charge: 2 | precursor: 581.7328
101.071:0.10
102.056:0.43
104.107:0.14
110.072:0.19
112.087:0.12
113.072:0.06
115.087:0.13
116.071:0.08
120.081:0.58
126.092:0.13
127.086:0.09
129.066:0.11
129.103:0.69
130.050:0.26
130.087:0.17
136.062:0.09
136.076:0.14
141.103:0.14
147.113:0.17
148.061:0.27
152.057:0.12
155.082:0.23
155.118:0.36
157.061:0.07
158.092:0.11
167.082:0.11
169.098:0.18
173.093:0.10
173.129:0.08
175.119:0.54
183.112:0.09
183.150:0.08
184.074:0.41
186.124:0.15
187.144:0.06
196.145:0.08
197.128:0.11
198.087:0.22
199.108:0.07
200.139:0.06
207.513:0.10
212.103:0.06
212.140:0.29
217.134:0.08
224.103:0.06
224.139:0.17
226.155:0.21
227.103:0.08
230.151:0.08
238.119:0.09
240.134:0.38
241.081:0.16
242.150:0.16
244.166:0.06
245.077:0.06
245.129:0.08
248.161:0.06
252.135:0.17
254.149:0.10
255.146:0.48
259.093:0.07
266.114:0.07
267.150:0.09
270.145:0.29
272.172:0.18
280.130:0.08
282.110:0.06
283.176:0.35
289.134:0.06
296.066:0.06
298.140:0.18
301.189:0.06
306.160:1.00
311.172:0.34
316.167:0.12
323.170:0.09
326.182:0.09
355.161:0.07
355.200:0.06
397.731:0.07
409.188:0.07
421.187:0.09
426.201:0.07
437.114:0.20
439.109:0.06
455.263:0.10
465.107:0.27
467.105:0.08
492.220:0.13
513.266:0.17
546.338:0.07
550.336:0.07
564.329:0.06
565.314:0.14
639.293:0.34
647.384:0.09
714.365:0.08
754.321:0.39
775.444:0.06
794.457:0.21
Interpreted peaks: {"y1 +R": 175.119, "y2 +M": 306.160, "y3 +D": 421.187, "y4 +A": 492.220, "y5 +F": 639.293, "y6 +D": 754.321, "b2 +AG": 129.066, "b3 +S(ph)": 296.066, "y1-NH3": 158.092, "y2-NH3": 289.134, "b3-H3PO4": 198.087, "b4-H3PO4": 311.172, "b5-H3PO4": 426.201, "a2": 101.071, "imm(R-NH3)": 112.087, "imm(F)": 120.081}
Peptide matches:
#1 AGS(ph)LDFADMR, probability 0.99
Elemental formula: C45H72N13O19PS
Intensity explained: 26%
Bonds covered: 8 of 9
Source protein: histidine kinase (NCU09520, Q7S1P5)
Neutral mass: 1161.451 Da

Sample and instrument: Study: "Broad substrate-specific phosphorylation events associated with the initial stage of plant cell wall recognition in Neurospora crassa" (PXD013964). Species sampled: Neurospora crassa. Experimental condition: strain: FGSC 2489; genotype: wild type; medium: Vogel's salts, pre-grown on 2% sucrose; treatment: D-galacturonic acid + L-rhamnose; dose: 1 mM each; time: 2 minute; extract: IMAC phosphopeptide enrichment. Protein cleavage by trypsin. MS instrument: Q Exactive.